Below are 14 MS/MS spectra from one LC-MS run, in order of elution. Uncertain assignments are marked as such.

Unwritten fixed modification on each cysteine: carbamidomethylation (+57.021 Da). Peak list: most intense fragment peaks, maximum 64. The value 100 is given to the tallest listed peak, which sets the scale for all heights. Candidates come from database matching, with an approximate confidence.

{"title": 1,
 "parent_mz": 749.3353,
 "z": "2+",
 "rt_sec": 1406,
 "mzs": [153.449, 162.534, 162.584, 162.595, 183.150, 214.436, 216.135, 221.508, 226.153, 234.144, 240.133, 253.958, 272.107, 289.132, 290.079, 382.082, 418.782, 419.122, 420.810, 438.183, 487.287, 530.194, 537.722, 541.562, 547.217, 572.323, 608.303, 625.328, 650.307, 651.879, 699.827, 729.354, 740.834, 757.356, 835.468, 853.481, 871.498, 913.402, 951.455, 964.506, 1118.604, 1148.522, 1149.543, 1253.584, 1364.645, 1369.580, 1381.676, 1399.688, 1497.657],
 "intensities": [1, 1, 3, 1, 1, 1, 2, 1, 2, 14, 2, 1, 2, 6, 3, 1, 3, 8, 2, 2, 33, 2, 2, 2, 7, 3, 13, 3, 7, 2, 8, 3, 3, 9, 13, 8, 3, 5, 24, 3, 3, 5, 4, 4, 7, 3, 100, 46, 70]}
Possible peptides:
1. KCEEPLSS[Phospho]PGVSK - 75%
2. KCEEPLS[Phospho]SPGVSK - 25%
The peaks do not settle the modification site.
Interpreted peaks (top candidate): y2-H2O at 216.135; y2 at 234.144; b2-NH3 at 272.107; b2 at 289.132; CEE internal at 419.122; y5 at 487.287; b4-NH3 at 530.194; b4 at 547.217; b6 at 757.356; y9-H3PO4 at 853.481; b8-H3PO4 at 913.402; y9 at 951.455; b12-H3PO4 at 1253.584; y12 at 1369.580; p at 1497.657

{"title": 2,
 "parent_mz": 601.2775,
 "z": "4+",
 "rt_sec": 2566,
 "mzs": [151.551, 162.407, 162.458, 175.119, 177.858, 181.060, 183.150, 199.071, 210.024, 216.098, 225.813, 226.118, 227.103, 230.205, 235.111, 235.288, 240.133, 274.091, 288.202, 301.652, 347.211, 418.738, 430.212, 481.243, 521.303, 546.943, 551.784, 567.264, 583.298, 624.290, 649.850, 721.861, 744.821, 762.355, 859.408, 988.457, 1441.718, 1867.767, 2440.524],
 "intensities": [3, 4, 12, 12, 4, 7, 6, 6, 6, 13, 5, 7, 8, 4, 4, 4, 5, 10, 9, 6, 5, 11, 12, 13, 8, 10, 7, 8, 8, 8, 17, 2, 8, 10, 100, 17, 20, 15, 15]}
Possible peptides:
1. SQS[Phospho]PTHTAAPEVKEPTEDELR - 60%
2. SQSPTHT[Phospho]AAPEVKEPTEDELR - 15%
3. SQSPT[Phospho]HTAAPEVKEPTEDELR - 15%
The peaks do not settle the modification site.
Interpreted peaks (top candidate): y1 at 175.119; b2-NH3 at 199.071; b2 at 216.098; PE internal at 227.103; AAP internal at 240.133; y2 at 288.202; y7++ at 430.212; y12+++ at 481.243; y6 at 762.355; y7 at 859.408; y8 at 988.457; y12 at 1441.718

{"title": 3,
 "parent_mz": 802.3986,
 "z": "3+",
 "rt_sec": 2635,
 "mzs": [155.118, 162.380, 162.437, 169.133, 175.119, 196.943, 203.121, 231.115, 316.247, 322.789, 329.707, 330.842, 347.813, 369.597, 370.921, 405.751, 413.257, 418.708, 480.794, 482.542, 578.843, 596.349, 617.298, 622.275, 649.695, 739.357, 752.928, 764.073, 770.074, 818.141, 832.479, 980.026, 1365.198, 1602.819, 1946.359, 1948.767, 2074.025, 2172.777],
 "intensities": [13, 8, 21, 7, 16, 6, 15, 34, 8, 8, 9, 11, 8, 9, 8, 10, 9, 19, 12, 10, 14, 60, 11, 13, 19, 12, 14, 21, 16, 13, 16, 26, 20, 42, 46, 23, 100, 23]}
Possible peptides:
1. VMT[Phospho]PVTSGKTS[Phospho]PVKHVPQPVR - 30%
2. VMTPVTS[Phospho]GKTS[Phospho]PVKHVPQPVR - 15%
3. VMTPVT[Phospho]SGKTS[Phospho]PVKHVPQPVR - 10%
4. VMT[Phospho]PVTS[Phospho]GKTSPVKHVPQPVR - 10%
5. anything else - 35%
The peaks do not settle the modification site.
Interpreted peaks (top candidate): y1 at 175.119; a2 at 203.121; b2 at 231.115; y8++ at 480.794; y10++ at 578.843; y5 at 596.349; y7 at 832.479

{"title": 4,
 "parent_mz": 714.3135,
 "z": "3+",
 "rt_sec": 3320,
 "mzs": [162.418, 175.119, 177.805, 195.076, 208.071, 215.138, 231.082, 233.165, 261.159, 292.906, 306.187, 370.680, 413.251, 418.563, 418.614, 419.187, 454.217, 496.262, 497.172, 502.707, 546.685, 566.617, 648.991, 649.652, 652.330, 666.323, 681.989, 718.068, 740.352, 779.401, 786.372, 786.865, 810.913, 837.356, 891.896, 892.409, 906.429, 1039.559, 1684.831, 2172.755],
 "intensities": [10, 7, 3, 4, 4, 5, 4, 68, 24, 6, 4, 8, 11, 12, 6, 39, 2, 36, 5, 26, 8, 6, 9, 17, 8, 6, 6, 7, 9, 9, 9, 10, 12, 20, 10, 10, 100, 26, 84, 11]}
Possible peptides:
1. FILGKNPS[Phospho]EAPS[Phospho]PM[Oxidation]PSHR - 90%
Theoretical neutral mass: 2139.9214 Da | Intensity explained: 49%
Interpreted peaks: y1 at 175.119; a2 at 233.165; b2 at 261.159; y6++ at 370.680; b4-H2O at 413.251; y4 at 496.262; y8++ at 502.707; y6 at 740.352; y16-H3PO4++ at 891.896; y8-H3PO4 at 906.429; b10-H3PO4 at 1039.559

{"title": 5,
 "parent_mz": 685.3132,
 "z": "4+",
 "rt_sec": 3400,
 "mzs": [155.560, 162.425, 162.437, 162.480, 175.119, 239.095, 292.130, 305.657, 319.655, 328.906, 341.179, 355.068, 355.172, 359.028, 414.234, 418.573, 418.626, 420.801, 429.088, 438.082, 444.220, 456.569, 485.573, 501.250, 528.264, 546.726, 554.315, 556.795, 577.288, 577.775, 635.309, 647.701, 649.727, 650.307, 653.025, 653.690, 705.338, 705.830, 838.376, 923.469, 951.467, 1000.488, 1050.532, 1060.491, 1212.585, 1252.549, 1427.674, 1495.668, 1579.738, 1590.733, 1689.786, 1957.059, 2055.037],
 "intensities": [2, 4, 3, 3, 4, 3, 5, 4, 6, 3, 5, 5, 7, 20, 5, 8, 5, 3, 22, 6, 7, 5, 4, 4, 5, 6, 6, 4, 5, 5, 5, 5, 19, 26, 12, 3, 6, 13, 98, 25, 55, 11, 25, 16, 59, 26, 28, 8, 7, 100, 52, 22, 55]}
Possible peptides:
1. ARTDHGAEIVYQSPDISMDGS[Phospho]PRR - 75%
2. ARTDHGAEIVYQS[Phospho]PDISMDGSPRR - 15%
3. ARTDHGAEIVYQSPDIS[Phospho]MDGSPRR - 10%
The peaks do not settle the modification site.
Interpreted peaks (top candidate): y1 at 175.119; YQ internal at 292.130; b6++ at 319.655; b7++ at 355.172; b4 at 444.220; y5-H3PO4 at 554.315; y12-H3PO4++ at 650.307; b8 at 838.376; a9 at 923.469; b9 at 951.467; b10 at 1050.532; y11-H3PO4 at 1212.585; y13-H3PO4 at 1427.674; y14-H3PO4 at 1590.733; y15-H3PO4 at 1689.786

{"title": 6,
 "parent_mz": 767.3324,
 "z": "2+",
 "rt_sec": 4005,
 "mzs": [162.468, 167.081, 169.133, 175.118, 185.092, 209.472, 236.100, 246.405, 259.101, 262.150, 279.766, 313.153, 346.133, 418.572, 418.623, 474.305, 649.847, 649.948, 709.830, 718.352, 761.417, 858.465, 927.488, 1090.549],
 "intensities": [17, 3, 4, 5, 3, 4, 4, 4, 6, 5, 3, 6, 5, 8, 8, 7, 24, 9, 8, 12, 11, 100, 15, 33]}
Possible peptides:
1. SGNSYS[Phospho]PSAEVLSR - 99%
Theoretical neutral mass: 1532.6508 Da | Intensity explained: 68% | Protein match: Zinc finger protein 862-like isoform X1 (LOC113066512, A0A6P6ME17)
Interpreted peaks: PS-H2O internal at 167.081; y1 at 175.118; PS internal at 185.092; b3 at 259.101; y2 at 262.150; b4 at 346.133; y4 at 474.305; p-H3PO4++ at 718.352; y7 at 761.417; y8 at 858.465; y9-H3PO4 at 927.488; y10-H3PO4 at 1090.549

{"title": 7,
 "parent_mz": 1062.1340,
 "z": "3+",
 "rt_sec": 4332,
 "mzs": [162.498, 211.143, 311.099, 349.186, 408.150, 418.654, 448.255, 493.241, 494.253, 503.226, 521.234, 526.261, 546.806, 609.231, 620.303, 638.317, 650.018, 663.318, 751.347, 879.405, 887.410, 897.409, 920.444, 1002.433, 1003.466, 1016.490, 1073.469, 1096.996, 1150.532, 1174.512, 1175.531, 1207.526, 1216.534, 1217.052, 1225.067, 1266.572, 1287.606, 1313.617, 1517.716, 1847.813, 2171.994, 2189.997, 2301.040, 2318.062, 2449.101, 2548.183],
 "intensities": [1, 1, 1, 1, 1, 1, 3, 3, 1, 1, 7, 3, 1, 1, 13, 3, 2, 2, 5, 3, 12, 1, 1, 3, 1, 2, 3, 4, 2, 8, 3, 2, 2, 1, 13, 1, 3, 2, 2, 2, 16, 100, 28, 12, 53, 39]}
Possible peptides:
1. DGSS[Phospho]PIVMQPSSATETTQLTADSHHTSYR - 70%
2. DGS[Phospho]SPIVMQPSSATETTQLTADSHHTSYR - 20%
The peaks do not settle the modification site.
Protein match: DnaJ homolog subfamily C member 5 (dnajc5ab, A0A6P6P559)
Interpreted peaks (top candidate): PI internal at 211.143; y4 at 526.261; b7-H3PO4 at 638.317; y5 at 663.318; y7 at 887.410; b9-H3PO4 at 897.409; y8 at 1002.433; y18++ at 1003.466; y9 at 1073.469; y21-H2O++ at 1150.532; y10 at 1174.512; y22-NH3++ at 1216.534; y22++ at 1225.067; y11 at 1287.606; y20-H2O at 2171.994; y20 at 2189.997; y21-NH3 at 2301.040; y21 at 2318.062; y22 at 2449.101; y23 at 2548.183

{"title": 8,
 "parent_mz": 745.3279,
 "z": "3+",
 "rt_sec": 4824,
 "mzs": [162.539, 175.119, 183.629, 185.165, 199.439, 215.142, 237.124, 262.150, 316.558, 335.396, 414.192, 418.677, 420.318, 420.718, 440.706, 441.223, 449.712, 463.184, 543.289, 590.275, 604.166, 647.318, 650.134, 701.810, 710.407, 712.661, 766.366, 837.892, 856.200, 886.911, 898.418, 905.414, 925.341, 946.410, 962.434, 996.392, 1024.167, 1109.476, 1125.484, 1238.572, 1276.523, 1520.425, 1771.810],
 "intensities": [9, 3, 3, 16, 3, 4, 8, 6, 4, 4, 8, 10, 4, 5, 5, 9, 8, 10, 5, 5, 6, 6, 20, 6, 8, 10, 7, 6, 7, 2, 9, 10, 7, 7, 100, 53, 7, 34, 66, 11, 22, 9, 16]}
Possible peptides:
1. RSS[Phospho]QPSMAALYGEEFTHSR - 45%
2. RS[Phospho]SQPSMAALYGEEFTHSR - 40%
3. RSSQPS[Phospho]MAALYGEEFTHSR - 10%
The peaks do not settle the modification site.
Interpreted peaks (top candidate): y1 at 175.119; y2 at 262.150; b8-H3PO4++ at 414.192; b4-H3PO4 at 441.223; b9-H3PO4++ at 449.712; b8++ at 463.184; y5 at 647.318; p-H3PO4+++ at 712.661; b9-H3PO4 at 898.418; y7 at 905.414; y8 at 962.434; b9 at 996.392; b10 at 1109.476; y9 at 1125.484; y10 at 1238.572

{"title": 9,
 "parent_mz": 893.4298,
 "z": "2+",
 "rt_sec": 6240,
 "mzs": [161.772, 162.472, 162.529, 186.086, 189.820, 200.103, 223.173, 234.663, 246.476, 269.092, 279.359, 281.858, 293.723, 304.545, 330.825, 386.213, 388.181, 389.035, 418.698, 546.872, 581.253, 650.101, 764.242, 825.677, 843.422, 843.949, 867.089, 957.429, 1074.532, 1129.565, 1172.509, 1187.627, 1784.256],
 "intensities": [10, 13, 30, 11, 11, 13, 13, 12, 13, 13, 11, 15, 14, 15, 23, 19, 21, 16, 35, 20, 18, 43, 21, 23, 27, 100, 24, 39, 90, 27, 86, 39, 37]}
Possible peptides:
1. TSQALLSQLYQS[Phospho]PNR - 90%
Theoretical neutral mass: 1784.8458 Da | Intensity explained: 33%
Interpreted peaks: y3 at 386.213; b4 at 388.181; y7 at 957.429; y9-H3PO4 at 1074.532; y9 at 1172.509; y10-H3PO4 at 1187.627

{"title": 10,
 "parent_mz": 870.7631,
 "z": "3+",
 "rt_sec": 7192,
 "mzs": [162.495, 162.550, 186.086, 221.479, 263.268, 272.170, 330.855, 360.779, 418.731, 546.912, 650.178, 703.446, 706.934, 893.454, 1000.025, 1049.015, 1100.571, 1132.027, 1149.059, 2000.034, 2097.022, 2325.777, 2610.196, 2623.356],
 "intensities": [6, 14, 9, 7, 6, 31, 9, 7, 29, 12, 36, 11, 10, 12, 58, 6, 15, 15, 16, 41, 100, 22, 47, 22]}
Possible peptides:
1. GAGQTVTIIAQYRPEELALCS[Phospho]PR - 60%
2. anything else - 40%
Interpreted peaks: b3 at 186.086; y2 at 272.170; y17-H3PO4++ at 1000.025; y17++ at 1049.015; y19++ at 1149.059; y17 at 2097.022

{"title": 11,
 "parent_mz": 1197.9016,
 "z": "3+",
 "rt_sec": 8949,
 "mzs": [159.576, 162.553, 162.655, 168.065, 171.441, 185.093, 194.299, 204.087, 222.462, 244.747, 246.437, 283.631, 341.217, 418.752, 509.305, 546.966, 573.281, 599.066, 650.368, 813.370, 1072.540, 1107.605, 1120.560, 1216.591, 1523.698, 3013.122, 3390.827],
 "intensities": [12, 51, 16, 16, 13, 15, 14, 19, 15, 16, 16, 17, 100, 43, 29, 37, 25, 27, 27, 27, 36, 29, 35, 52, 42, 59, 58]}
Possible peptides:
1. AY[Phospho]LGPGSTSPVELITNSTSISGYGSGYQTNPAPPK - 30%
2. AYLGPGSTS[Phospho]PVELITNSTSISGYGSGYQTNPAPPK - 20%
3. anything else - 50%
The peaks do not settle the modification site.
Interpreted peaks (top candidate): y3 at 341.217; y5 at 509.305; y10 at 1072.540; y22++ at 1120.560; y12 at 1216.591; y15 at 1523.698

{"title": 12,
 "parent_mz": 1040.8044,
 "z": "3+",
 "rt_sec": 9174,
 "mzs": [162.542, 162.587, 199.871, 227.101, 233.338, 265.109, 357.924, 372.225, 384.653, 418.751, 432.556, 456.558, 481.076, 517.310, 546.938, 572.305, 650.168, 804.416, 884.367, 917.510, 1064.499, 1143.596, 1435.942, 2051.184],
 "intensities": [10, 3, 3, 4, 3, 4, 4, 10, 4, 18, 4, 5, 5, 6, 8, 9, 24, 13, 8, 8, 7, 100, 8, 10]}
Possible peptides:
1. ARS[Phospho]PDVISSASTAMS[Phospho]QDIPEIASETLQR - 15%
2. ARS[Phospho]PDVISSAS[Phospho]TAMSQDIPEIASETLQR - 10%
3. ARS[Phospho]PDVISS[Phospho]ASTAMSQDIPEIASETLQR - 5%
4. ARS[Phospho]PDVIS[Phospho]SASTAMSQDIPEIASETLQR - 5%
5. anything else - 65%
The peaks do not settle the modification site.
Interpreted peaks (top candidate): PE internal at 227.101; y4 at 517.310; y10++ at 572.305; y7 at 804.416; y8 at 917.510; y19++ at 1064.499; y10 at 1143.596

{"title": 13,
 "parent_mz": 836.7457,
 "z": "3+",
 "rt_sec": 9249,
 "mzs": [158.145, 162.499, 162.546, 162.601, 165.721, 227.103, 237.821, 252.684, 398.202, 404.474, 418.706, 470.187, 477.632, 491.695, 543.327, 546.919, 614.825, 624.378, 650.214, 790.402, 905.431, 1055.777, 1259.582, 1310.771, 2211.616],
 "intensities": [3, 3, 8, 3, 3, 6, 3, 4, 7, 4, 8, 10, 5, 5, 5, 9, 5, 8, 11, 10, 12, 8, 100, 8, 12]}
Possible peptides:
1. S[Phospho]QSLILLSDVLPEQDGTATQANK - 30%
2. SQS[Phospho]LILLSDVLPEQDGTATQANK - 20%
3. SQSLILLS[Phospho]DVLPEQDGTATQANK - 5%
4. anything else - 45%
The peaks do not settle the modification site.
Interpreted peaks (top candidate): PE internal at 227.103; b4-H3PO4 at 398.202; PEQD internal at 470.187; b6-H3PO4 at 624.378; y8 at 790.402; y9 at 905.431; y12 at 1259.582

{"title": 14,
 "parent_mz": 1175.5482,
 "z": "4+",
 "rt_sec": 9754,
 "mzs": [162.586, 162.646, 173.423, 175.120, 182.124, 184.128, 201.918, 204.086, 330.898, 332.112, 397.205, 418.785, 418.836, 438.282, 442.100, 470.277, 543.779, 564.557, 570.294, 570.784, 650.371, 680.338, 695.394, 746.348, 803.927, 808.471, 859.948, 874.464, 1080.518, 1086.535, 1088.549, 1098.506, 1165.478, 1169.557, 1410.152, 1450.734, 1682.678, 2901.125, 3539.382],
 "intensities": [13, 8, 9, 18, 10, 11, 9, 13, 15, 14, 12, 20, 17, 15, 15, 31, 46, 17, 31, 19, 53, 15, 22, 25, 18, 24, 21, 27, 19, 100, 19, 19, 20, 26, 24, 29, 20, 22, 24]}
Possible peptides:
1. [Gln->pyro-Glu]-QVTPPFKPQITDDYGLDNFDTQFTNEPVQLT[Phospho]PDDEDVIKR - 55%
2. anything else - 45%
Interpreted peaks: y1 at 175.120; TDD internal at 332.112; PPFK internal at 470.277; y9++ at 543.779; y12-NH3++ at 746.348; y14-H3PO4++ at 803.927; y7 at 874.464; b19++ at 1080.518; y9 at 1086.535; y18++ at 1098.506; y10-H3PO4 at 1169.557; b13 at 1450.734

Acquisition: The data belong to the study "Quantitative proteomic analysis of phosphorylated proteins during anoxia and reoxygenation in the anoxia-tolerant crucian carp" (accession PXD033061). Sampled organism(s): Carassius carassius. Sample details: material: brain; extract: phosphopeptides (TiO2 enrichment). Digestion: trypsin. Analysis was carried out on Q Exactive.